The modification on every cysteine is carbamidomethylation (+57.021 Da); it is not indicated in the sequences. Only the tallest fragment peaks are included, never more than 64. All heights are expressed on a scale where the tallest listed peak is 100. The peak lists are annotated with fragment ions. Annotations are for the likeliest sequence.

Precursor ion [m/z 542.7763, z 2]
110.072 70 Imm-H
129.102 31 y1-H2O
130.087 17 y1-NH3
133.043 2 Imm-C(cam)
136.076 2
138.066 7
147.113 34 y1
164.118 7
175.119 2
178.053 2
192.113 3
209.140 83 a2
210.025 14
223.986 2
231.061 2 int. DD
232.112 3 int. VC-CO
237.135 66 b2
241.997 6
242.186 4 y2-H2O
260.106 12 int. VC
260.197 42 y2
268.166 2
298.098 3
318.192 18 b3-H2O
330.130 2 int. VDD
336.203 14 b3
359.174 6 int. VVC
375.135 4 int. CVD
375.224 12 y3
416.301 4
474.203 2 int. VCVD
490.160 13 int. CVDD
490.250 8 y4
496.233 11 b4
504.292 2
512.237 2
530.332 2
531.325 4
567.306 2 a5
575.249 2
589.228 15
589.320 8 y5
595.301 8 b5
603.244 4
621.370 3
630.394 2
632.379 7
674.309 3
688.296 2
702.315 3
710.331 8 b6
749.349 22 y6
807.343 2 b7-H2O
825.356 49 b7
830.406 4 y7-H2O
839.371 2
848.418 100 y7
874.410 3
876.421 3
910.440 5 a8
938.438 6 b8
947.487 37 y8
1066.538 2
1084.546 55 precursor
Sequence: HVVCVDDLK
ID confidence: firm, 99%
Mods: only the fixed ones
Chemical formula: C46H77N13O15S
Precursor error: -0.2 ppm
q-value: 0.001
Precursor neutral mass: 1083.538 Da
Termini: one end was not made by the enzyme

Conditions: Species: Acanthamoeba castellanii str. Neff. Sample conditions: strain: Neff; material: purified mature cyst walls. Digestion was done with trypsin.